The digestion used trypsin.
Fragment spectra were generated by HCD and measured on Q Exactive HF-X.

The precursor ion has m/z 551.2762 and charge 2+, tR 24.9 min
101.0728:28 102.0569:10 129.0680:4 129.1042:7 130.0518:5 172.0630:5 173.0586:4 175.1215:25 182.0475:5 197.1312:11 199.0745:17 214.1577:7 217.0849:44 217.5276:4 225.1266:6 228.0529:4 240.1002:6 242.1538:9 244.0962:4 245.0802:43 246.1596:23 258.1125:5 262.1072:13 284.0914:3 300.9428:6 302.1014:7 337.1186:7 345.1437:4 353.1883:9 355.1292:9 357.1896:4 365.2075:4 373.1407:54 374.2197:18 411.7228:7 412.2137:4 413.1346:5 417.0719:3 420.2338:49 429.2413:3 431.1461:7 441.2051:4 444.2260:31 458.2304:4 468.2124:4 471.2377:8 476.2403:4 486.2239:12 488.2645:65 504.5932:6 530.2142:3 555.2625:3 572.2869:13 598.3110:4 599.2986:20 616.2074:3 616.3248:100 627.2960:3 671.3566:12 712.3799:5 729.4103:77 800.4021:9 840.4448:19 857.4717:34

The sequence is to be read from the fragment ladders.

The precursor, m/z 551.2762 with charge state 2+, has neutral mass 1100.538 Da.

y ladder as read from the C-terminus, with water plus a proton (19.018) as the base:
y1 175.1215: +156.1037 = R
y2 246.1596: +71.0381 = A
y3 374.2197: +128.0601 = Q
y4 488.2645: +114.0448 = N
y5 616.3248: +128.0603 = Q
y6 729.4103: +113.0855 = L/I
y7 857.4717: +128.0614 = Q
From the last y ion to the intact peptide (MH+): 244.07 = possibly D + E, or M(+15.99) + P (order not shown)

Starting from a proton (1.007), the b series reads from the N-terminus:
b2 245.0802: +244.0729 = possibly D + E, or M(+15.99) + P (order not shown)
b3 373.1407: +128.0605 = Q
b4 486.2239: +113.0832 = L/I

Result: <244.0729>QLQNQAR, incomplete where a mass is shown. L = Leu or Ile.

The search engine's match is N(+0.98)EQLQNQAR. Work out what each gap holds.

N(+0.98)E accounts for the 244.0729 gap (calc. 244.070).
Total: 1100.521 Da calculated, 1100.538 Da from the precursor.

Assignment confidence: 99%
What each peak is: 101.07 (immonium Q) | 102.06 (immonium E) | 175.12 (y1) | 214.16 (internal QL-CO) | 217.08 (a2) | 228.05 (b2-NH3) | 240.10 (internal EQ-H2O) | 242.15 (internal QL) | 245.08 (b2) | 246.16 (y2) | 258.11 (internal EQ) | 345.14 (a3) | 355.13 (b3-H2O) | 357.19 (y3-NH3) | 365.21 (y6++) | 373.14 (b3) | 374.22 (y3) | 429.24 (y7++) | 458.23 (a4) | 468.21 (b4-H2O) | 471.24 (y4-NH3) | 486.22 (b4) | 488.26 (y4) | 599.30 (y5-NH3) | 616.32 (y5) | 712.38 (y6-NH3) | 729.41 (y6) | 840.44 (y7-NH3) | 857.47 (y7)